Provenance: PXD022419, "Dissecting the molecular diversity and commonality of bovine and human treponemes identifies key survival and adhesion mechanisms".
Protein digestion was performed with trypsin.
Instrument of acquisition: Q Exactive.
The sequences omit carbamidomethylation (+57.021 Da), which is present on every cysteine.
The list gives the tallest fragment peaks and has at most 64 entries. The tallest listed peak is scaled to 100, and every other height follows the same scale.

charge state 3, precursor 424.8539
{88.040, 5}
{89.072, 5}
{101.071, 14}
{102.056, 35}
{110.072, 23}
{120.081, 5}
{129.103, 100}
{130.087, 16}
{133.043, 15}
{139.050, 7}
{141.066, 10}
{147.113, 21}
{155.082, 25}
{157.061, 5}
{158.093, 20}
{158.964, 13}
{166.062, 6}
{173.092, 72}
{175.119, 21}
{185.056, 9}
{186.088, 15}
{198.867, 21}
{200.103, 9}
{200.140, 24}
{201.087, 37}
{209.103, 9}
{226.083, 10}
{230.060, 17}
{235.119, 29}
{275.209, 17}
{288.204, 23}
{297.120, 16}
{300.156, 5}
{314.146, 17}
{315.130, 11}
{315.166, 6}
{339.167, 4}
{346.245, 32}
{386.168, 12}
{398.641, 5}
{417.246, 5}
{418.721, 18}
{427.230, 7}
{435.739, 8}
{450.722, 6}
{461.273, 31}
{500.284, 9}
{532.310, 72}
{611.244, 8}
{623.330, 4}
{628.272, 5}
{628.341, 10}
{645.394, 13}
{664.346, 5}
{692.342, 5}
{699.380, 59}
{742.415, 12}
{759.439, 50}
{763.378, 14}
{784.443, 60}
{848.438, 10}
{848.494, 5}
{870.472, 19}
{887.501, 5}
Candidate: CDPHAQM[+15.9949]EIR
Reliability: 0.90
Other candidates: none in contention
Precursor mass error: +0.9 ppm | Backbone bonds with an ion: 6 of 9 | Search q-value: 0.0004 | Measured neutral mass: 1271.540 Da
Peak identities: 175.119 y1, 288.204 y2, 417.246 y3, 692.342 y5, 763.378 y6, 450.722 y7++, 158.093 y1-NH3, 500.284 y4-CH4SO, 628.341 y5-CH4SO, 699.380 y6-CH4SO, 418.721 y7-CH4SO++, 133.043 a1, 88.040 D immonium, 101.071 Q immonium, 102.056 E immonium, 110.072 H immonium
Likely interfering peptide: AENAQNLADAKK, charge 3, m/z 424.89; its peaks: 147.113 y1, 201.087 b2, 275.209 y2, 315.130 b3, 346.245 y3, 386.168 b4, 461.273 y4, 532.310 y5, 628.272 b6, 645.394 y6, 759.439 y7, 887.501 y8